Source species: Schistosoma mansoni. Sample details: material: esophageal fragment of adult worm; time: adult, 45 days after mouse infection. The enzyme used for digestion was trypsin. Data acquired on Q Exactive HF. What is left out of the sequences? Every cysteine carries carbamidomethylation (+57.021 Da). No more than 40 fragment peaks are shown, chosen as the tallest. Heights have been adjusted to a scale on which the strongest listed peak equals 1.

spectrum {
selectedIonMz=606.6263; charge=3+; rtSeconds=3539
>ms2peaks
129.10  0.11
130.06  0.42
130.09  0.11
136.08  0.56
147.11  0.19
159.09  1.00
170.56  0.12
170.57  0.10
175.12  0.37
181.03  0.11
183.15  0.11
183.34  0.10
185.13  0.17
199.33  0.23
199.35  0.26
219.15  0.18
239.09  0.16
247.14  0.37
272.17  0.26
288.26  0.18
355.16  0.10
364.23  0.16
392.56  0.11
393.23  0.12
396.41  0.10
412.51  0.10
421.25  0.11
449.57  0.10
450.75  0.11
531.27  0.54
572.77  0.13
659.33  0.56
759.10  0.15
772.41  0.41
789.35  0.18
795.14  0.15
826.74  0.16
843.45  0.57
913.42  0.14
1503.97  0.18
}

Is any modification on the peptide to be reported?
Yep: oxidation on M4.

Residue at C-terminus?
R (arginine).

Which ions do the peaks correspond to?
175.12 = y1, 272.17 = y2, 531.27 = y4, 659.33 = y5, 772.41 = y6, 843.45 = y7, 185.13 = b2, 789.35 = b7, 159.09 = imm. W

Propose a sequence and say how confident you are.
1. LAEM[Oxidation]AQEWALQCVPR	very strong

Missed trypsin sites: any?
None present.

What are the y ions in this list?
y1, y2, y4, y5, y6 and y7.